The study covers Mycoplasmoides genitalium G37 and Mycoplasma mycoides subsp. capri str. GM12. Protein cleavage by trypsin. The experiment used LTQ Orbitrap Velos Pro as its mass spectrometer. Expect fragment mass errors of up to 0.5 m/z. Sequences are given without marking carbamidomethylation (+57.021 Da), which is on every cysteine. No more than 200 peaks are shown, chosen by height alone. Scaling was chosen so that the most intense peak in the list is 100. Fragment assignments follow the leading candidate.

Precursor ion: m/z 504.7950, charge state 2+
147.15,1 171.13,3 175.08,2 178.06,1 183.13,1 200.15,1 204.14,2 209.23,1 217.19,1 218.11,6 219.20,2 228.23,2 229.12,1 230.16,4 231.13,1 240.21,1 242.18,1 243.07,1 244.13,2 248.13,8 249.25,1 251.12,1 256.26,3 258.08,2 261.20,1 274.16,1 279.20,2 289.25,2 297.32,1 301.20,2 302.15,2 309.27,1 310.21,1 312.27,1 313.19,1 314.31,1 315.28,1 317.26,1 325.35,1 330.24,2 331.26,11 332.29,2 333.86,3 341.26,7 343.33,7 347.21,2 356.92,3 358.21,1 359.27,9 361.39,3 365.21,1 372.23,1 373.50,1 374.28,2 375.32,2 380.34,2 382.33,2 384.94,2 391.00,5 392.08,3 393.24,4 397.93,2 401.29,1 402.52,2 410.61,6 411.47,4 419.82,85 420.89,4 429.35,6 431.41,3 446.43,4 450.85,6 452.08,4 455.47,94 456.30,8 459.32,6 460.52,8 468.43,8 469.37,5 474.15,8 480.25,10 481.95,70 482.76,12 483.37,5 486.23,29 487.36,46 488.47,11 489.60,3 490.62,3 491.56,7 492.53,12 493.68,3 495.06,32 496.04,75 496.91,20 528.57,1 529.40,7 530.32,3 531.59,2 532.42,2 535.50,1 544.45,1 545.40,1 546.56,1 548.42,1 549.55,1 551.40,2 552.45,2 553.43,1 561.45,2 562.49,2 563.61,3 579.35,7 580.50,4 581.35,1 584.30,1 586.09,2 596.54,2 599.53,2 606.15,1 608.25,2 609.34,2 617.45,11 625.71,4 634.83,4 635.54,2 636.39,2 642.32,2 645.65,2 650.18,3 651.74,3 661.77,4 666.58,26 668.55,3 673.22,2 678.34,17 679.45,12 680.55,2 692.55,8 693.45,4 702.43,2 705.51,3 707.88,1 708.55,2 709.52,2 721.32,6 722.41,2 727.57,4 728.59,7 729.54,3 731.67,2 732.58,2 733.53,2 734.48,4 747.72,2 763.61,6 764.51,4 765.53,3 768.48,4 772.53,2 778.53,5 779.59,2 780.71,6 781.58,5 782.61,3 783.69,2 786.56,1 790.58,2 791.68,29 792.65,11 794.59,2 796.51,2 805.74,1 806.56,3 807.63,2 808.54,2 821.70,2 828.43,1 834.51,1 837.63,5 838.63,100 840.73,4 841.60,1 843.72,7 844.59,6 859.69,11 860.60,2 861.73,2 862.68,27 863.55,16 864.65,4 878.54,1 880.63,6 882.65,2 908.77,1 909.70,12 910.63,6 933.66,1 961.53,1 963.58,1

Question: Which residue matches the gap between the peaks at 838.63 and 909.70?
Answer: A gap of 71.07 fits alanine (A), residue mass 71.04.

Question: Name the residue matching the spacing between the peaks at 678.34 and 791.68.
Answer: Peak-to-peak difference 113.34; matches leucine or isoleucine (L/I), residue mass 113.08.

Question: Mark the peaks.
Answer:
331.26: y3+
666.58: y6+
838.63: y8+
419.82: y8++
909.70: y9+
455.47: y9++
343.33: b4+
480.25: b5+
579.35: b6+
678.34: b7+
791.68: b8+
862.68: b9+
496.04: prec-H2O++
792.65: b8+ 13C
863.55: b9+ 13C
910.63: y9+ 13C

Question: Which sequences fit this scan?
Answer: VAGDHVVLAK
Estimated probability: 99%

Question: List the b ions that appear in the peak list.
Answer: b4, b5, b6, b7, b8 and b9.

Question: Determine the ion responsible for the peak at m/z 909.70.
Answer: The ion at m/z 909.70 is y9+, corresponding to the last 9 residues (AGDHVVLAK), charge 1+.

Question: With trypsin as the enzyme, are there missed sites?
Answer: Count: 0.